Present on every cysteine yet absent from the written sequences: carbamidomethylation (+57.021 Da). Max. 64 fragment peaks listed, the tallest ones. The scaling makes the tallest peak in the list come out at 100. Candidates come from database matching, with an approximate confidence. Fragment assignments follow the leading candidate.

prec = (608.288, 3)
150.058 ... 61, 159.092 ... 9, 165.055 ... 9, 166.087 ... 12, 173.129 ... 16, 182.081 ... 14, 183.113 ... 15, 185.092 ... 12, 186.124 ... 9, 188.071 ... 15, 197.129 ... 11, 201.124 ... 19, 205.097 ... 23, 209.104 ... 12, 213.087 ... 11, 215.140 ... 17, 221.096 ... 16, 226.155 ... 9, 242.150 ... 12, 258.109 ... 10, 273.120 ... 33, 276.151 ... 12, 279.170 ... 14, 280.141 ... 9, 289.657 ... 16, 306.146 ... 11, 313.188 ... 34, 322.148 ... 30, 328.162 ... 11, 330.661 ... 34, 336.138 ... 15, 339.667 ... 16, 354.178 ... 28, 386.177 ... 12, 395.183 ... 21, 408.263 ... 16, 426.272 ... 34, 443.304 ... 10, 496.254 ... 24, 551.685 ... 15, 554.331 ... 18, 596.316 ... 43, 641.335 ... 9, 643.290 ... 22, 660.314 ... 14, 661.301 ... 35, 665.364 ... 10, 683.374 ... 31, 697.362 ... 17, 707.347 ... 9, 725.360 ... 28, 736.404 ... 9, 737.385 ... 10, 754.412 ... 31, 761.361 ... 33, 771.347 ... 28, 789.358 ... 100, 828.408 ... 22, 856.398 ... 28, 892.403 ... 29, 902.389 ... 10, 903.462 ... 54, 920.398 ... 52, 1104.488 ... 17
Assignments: 150.058 = y1 +M, 221.096 = y2 +A, 903.462 = y8, 661.301 = b5, 789.358 = b6 +Q, 395.183 = b6++, 920.398 = b7 +M, 1104.488 = b9 +PS, 496.254 = b4-H2O, 643.290 = b5-H2O, 322.148 = b5-H2O++, 725.360 = b6-CH4SO, 771.347 = b6-H2O, 386.177 = b6-H2O++, 856.398 = b7-CH4SO, 902.389 = b7-H2O, 828.408 = b14-H2O++, 215.140 = a2, 761.361 = a6, 892.403 = a7, 313.188 = int. PSK, 426.272 = int. PSKI, 554.331 = int. PSKIQ, 683.374 = int. PSKIQE
Best hit: EIRDM[Oxidation]QMPSKIQEAM (0.90)
Mods: oxidation on M5; Formula: C74H127N21O26S3; Calculated mass: 1821.8423 Da; Matched intensity: 55%; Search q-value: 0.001; Species: Caenorhabditis elegans; Observed mass: 1821.842 Da; Peptide ends: one end was not made by the enzyme; Order not fixed by the main ion series: E1-M5, P8-S9, K10-E13

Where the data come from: The material is from Caenorhabditis elegans. The sample: strain: syp-4::ha(ie29); gfp::cosa-1(meIs8); genotype: HA-tagged SYP-4, GFP-tagged COSA-1; material: meiotic nuclei from germline; time: young adult (48 hours after L1); medium: peptone-enriched nematode growth medium with E. coli OP50; treatment: bait: anti-HA antibody (SYP-4::HA); extract: anti-HA immunoprecipitation, in-gel digestion. Peptides were generated by digestion with chymotrypsin.